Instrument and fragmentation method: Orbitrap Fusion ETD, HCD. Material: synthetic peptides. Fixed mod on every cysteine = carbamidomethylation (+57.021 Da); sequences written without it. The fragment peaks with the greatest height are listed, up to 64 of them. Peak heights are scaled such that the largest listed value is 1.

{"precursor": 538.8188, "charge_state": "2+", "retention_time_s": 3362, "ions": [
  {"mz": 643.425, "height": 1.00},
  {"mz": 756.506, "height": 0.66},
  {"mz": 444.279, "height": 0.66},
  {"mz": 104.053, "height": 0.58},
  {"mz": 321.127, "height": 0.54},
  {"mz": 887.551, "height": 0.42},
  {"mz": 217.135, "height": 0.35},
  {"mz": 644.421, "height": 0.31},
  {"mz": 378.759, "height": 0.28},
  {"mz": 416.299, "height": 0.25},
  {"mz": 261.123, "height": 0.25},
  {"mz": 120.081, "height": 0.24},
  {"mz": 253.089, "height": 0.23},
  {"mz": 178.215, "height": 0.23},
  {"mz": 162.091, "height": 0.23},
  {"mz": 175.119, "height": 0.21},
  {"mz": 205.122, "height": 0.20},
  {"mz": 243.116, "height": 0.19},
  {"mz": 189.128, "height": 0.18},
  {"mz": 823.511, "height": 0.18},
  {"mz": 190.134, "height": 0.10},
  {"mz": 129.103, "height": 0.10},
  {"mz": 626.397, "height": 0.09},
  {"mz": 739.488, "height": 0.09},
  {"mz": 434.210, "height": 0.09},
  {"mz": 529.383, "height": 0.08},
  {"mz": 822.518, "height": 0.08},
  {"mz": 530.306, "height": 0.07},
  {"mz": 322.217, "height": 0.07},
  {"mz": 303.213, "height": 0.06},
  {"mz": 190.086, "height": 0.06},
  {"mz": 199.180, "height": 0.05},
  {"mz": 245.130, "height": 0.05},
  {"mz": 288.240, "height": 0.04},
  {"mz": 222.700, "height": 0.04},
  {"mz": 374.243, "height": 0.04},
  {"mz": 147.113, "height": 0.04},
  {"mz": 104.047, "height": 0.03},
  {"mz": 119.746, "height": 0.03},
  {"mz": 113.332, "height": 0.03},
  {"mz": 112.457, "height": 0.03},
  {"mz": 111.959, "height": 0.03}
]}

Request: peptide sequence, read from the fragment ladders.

At charge 2+, a precursor m/z of 538.8188 gives a neutral mass of 1075.623 Da.

y-ion ladder, read starting at the C-terminus, from H2O plus a proton (19.018):
y1 175.119: +156.101 = R
y2 303.213: +128.094 = K
y3 416.299: +113.086 = L/I
y4 529.383: +113.084 = L/I
y5 643.425: +114.042 = N
y6 756.506: +113.081 = L/I
y7 887.551: +131.045 = M
Step from the final y ion to the whole peptide (MH+): 189.08 = F with the terminal +42.01

b ladder from the N-terminus, baseline proton = 1.007:
b1 190.086: +189.079 = F with the terminal +42.01
b2 321.127: +131.041 = M
b3 434.210: +113.083 = L/I

The peptide comes out as (+42.01)-FMINLLKR, calculated mass 1075.621 Da. The mass differences alone cannot distinguish L from I.

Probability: 0.85
What each peak is:
104.053	imm(M)
120.081	imm(F)
162.091	a1
175.119	y1
190.086	b1
217.135	MI-CO internal
245.130	MI internal
303.213	y2
321.127	b2
322.217	y5(2+)
378.759	y6(2+)
416.299	y3
434.210	b3
444.279	y7(2+)
529.383	y4
530.306	precursor-NH3(2+)
626.397	y5-NH3
643.425	y5
739.488	y6-NH3
756.506	y6
887.551	y7